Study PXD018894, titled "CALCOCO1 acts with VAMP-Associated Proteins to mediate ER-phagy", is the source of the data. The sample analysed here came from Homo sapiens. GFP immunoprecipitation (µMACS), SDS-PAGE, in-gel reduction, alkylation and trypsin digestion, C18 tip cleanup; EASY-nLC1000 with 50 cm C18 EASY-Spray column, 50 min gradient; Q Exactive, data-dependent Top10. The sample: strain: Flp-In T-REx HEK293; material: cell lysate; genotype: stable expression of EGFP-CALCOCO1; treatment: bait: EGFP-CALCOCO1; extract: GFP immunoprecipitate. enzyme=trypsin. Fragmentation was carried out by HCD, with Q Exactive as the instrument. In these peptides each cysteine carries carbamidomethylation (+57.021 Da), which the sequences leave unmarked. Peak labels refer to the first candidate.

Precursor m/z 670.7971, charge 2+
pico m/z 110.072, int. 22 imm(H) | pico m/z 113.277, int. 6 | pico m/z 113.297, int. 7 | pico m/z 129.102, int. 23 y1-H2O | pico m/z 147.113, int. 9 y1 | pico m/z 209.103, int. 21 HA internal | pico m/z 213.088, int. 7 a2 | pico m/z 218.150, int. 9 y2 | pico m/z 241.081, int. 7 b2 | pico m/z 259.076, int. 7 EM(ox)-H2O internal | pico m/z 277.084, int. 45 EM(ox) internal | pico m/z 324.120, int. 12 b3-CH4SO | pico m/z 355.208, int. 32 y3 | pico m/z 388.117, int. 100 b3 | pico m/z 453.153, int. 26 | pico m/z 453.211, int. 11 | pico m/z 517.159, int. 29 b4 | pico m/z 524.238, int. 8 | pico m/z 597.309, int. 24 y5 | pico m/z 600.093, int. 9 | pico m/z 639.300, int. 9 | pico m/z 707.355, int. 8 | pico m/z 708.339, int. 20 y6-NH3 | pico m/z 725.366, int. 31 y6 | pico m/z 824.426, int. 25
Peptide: (pyro)-QEM(ox)EVQNQHAK 99%
PTMs: cyclisation to pyroglutamate on the N-terminus and oxidation on M3
Explained intensity: 78%
From protein: Nibrin (NBN, O60934)
Position in protein: 725-735
Measured neutral mass: 1339.580 Da
Residues the ladder does not order: Q1-E2, N7-Q8